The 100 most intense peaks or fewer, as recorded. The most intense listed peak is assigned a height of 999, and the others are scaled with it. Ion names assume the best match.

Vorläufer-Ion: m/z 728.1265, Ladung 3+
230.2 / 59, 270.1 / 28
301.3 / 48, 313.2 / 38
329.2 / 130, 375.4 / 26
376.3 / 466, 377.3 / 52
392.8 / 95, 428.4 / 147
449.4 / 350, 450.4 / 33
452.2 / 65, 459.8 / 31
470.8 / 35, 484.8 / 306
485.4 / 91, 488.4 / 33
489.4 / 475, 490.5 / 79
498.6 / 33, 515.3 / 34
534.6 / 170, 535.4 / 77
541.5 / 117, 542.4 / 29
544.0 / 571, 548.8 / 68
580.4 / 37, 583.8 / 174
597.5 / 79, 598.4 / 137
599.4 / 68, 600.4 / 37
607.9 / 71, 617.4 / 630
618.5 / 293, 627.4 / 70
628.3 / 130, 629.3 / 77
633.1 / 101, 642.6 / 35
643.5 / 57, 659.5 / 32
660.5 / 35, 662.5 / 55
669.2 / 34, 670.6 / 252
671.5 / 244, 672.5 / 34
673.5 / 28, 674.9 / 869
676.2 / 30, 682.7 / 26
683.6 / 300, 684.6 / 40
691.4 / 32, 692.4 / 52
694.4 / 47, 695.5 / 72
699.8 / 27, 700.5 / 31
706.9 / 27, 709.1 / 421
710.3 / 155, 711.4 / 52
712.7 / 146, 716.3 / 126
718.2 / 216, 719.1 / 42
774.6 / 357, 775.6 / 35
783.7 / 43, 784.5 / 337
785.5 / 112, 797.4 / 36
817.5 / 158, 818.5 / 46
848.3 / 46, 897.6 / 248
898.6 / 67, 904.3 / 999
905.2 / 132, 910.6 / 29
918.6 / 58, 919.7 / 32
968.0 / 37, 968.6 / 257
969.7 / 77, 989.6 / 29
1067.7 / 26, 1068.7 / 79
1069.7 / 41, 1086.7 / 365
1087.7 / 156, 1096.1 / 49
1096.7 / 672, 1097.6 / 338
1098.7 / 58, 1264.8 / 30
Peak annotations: 376.3 is y1, 377.3 is y1+i, 392.8 is b5^2, 449.4 is b6^2, 489.4 is y2, 490.5 is y2+i, 544.0 is y8^2, 548.8 is b8^2, 607.9 is y9^2, 617.4 is y3, 618.5 is y3+i, 633.1 is b10^2, 683.6 is b11^2, 718.2 is b12-H2O^2, 774.6 is b13-H2O^2, 784.5 is b5, 785.5 is b5+i, 817.5 is y5, 818.5 is y5+i, 897.6 is b6, 898.6 is b6+i, 904.3 is b15^2, 918.6 is y6, 919.7 is y6+i, 968.6 is b7, 969.7 is b7+i, 989.6 is y7, 1086.7 is y8, 1087.7 is y8+i, 1096.7 is b8, 1097.6 is b8+i, 1264.8 is b10
Assignment: [+229.1629]-LQSLLLAQPATSLQLK[+229.1629]
How sure: near certain
Elemental formula: C94[13C]8H178N22[15N]2O27
Precursor mass error: +3.4 ppm
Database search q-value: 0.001
Organism: Synechococcus elongatus
Observed mass: 2181.358 Da

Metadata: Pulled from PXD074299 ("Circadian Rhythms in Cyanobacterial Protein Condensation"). Organism of origin: Synechococcus elongatus PCC 7942 = FACHB-805. The study asks how the circadian clock controls glycogen metabolism in the cyanobacterium Synechococcus elongatus PCC 7942, focusing on rhythmic condensation of glycogen synthase GlgA. Cells collected at dawn and dusk were separated into insoluble pellet and soluble supernatant fractions, and their proteomes were compared by TMT-labelled quantitative proteomics. Digestion protease: trypsin. Data were collected with CID fragmentation on Orbitrap Fusion Lumos. The fragment scans are low resolution (about ±0.5 m/z).